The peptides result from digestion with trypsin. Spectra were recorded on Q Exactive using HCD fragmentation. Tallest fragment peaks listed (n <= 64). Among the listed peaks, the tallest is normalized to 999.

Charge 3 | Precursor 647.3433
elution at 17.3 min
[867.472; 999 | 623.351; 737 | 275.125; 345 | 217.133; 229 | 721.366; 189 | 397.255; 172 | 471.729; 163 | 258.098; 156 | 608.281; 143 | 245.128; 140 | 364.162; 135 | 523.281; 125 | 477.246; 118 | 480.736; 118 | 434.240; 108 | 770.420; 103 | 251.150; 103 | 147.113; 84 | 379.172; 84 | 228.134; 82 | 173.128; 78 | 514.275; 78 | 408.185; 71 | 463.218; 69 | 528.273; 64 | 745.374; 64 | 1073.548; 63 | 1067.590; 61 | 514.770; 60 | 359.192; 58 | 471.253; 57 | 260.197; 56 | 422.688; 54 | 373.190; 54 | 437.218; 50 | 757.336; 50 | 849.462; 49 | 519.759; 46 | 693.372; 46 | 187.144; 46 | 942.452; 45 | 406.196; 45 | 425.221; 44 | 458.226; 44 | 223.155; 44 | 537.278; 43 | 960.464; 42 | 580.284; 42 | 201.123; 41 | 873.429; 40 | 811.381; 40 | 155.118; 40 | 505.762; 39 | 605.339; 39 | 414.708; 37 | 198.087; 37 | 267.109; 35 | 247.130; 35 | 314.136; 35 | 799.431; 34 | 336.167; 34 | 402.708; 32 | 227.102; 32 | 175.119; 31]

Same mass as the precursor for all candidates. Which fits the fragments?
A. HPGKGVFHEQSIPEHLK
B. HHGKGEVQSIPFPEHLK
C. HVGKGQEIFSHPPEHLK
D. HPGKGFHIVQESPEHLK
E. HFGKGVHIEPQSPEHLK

Answer: B
Matched b and y ions stand at 4 for A, 17 for B, 5 for C, 4 for D and 4 for E.

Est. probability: 99%
Ion assignments: 147.113 = y1, 173.128 = int. SI-CO, 201.123 = int. SI, 217.133 = int. PF-CO, 223.155 = int. HL-CO, 227.102 = int. PE, 228.134 = int. VQ, 245.128 = int. PF, 247.130 = a2, 251.150 = int. HL, 260.197 = y2, 267.109 = int. EH, 275.125 = b2, 314.136 = b3-H2O, 364.162 = int. PEH, 373.190 = b7++, 397.255 = y3, 434.240 = y7++, 437.218 = b8++, 471.729 = b9-H2O++, 477.246 = int. PEHL, 480.736 = b9++, 528.273 = b10-H2O++, 537.278 = b10++, 605.339 = y5-H2O, 608.281 = int. PFPEH, 623.351 = y5, 721.366 = int. PFPEHL, 745.374 = b7, 770.420 = y6, 849.462 = y7-H2O, 867.472 = y7, 873.429 = b8, 942.452 = b9-H2O, 960.464 = b9, 1067.590 = y9, 1073.548 = b10